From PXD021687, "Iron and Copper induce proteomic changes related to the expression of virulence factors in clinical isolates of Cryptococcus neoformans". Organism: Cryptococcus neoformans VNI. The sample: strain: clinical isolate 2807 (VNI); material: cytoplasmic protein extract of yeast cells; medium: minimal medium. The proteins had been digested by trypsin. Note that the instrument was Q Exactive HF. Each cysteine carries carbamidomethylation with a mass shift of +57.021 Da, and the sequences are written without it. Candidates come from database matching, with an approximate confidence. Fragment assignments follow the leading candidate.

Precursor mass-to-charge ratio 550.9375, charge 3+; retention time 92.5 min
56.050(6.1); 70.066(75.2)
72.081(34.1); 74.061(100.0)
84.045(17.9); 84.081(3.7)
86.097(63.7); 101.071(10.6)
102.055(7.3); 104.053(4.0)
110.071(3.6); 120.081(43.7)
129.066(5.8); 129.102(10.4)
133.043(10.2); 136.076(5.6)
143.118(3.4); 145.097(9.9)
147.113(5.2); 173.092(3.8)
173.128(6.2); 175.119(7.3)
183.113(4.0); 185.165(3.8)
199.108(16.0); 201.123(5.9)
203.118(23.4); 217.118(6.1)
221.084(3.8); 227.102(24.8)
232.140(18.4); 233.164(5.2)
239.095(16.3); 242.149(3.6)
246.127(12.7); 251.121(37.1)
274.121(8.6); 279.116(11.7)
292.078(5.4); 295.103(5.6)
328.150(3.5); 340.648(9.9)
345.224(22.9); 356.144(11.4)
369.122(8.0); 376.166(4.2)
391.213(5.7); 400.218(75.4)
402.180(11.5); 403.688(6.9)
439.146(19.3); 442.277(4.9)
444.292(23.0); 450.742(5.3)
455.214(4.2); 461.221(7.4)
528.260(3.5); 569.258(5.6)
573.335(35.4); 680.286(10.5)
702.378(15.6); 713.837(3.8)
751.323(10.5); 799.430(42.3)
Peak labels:
70.066 → imm(P)
72.081 → imm(V)
74.061 → imm(T)
84.045 → imm(E-H2O)
86.097 → imm(L/I)
101.071 → imm(Q)
102.055 → imm(E)
104.053 → imm(M)
120.081 → imm(F)
133.043 → imm(C(cam))
145.097 → internal AT-CO
173.092 → internal AT
175.119 → y1
199.108 → internal TP
227.102 → internal PE
232.140 → y2
242.149 → internal IQ
246.127 → internal CI-CO
251.121 → a2
274.121 → internal CI
279.116 → b2
292.078 → internal MC
328.150 → internal TPE
345.224 → y3
356.144 → internal PEE
391.213 → y7-H2O^2+
400.218 → y7^2+
402.180 → internal CIQ
439.146 → b3
444.292 → y4
450.742 → y8^2+
455.214 → internal PEEV
573.335 → y5
680.286 → b5
702.378 → y6
751.323 → b6
799.430 → y7
Interpretation: FMCIQATPEEVIGR
Confidence in the match: 99%
Mods: only the fixed ones; Calculated monoisotopic mass: 1649.7905 Da; Intensity explained: 82%; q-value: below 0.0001; Taxon: Cryptococcus neoformans; Precursor neutral mass: 1649.791 Da